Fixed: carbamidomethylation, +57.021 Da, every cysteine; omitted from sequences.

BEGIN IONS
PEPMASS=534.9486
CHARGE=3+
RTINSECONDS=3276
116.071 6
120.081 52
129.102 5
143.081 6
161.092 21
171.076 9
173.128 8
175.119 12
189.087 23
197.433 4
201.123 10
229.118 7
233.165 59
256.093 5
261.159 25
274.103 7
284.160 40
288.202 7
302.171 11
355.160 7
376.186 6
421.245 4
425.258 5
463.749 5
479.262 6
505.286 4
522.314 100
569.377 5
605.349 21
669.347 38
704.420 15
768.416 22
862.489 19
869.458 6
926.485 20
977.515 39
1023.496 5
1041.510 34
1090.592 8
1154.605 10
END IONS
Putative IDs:
- TSLFLDGTVM(+15.99)PHLR (99%)
Elemental formula: C71H115N19O21S | Precursor mass error: +0.3 ppm | Matched intensity: 94% | Taxon: Sordaria macrospora | Residues whose order the peaks leave open: T1-S2
Peak identities:
175.119	y1
288.202	y2
425.258	y3
522.314	y4
669.347	y5
768.416	y6
869.458	y7
926.485	y8
463.749	y8 2+
1041.510	y9
1154.605	y10
189.087	b2
302.171	b3
505.286	y4-NH3
605.349	y5-CH4SO
704.420	y6-CH4SO
862.489	y8-CH4SO
977.515	y9-CH4SO
1023.496	y9-H2O
1090.592	y10-CH4SO
171.076	b2-H2O
284.160	b3-H2O
161.092	a2
173.128	internal-SL-CO
201.123	internal-SL
229.118	internal-LD
233.165	internal-LF-CO
256.093	internal-DGT-H2O
261.159	internal-LF
274.103	internal-DGT
376.186	internal-FLD
120.081	imm F

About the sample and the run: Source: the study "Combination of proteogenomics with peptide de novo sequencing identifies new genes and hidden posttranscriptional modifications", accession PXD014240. The sample under study is from Sordaria macrospora. Conditions of this sample: strain: R19027 (wild type); genotype: wild type; genome: PRJNA391581; material: mycelium; time: 7 days; medium: BMM liquid medium; method: trypsin digestion, pH 8. Peptides were generated by digestion with trypsin.